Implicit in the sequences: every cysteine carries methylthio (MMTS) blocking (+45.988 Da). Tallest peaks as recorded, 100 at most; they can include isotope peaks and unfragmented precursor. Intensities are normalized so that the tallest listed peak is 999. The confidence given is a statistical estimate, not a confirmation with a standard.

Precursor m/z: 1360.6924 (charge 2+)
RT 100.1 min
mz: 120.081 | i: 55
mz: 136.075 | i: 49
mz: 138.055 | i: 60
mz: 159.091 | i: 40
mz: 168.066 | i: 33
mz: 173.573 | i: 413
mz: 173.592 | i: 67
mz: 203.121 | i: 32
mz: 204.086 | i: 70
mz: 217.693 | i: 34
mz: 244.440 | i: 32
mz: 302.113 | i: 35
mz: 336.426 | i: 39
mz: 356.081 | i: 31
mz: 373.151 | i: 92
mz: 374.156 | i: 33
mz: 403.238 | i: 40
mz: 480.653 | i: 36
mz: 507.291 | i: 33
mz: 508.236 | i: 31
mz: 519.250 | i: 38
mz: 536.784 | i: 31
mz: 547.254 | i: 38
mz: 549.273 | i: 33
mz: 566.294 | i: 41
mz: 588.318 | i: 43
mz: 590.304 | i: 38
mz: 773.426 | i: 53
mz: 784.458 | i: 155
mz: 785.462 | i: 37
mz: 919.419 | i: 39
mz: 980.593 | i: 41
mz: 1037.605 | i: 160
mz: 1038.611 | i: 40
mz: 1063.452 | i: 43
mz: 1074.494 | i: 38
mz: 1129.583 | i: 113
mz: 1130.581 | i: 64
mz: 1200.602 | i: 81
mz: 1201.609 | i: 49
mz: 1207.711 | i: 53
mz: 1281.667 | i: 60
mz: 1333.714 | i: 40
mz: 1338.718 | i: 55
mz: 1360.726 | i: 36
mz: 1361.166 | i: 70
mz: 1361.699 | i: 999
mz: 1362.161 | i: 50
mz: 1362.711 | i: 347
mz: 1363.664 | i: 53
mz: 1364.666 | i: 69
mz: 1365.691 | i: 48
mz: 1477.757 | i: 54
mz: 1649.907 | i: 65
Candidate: WDAVPGATGYLILYAPLTEGLAGDEK (90%)
Formula: C126H190N28O39
Calculated monoisotopic mass: 2719.3745 Da
Precursor error: -1.6 ppm
Cleavages seen: 7 of 25
Protein's organism: Mus musculus
Measured neutral mass: 2719.370 Da
Fragment annotation:
519.250,y5
919.419,y9
1129.583,y11
1200.602,y12
1363.664,y13
302.113,b2
373.151,b3
547.254,int(PGATGY)
136.075,imm. Y
159.091,imm. W
374.156,b3 isotope
1130.581,y11 isotope
1201.609,y12 isotope
1364.666,y13 isotope

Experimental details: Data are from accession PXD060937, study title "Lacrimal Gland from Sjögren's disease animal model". Species: Mus musculus. Experimental condition: material: lacrimal gland; strain: NOR/LtJ (NOD-derived); health: Sjögren's disease model (dry eye); time: 38 weeks of age; extract: urea lysate, S-Trap tryptic digest. Proteins were subjected to digestion with trypsin. For these measurements the instrument was Orbitrap Fusion ETD and fragmentation was done by HCD.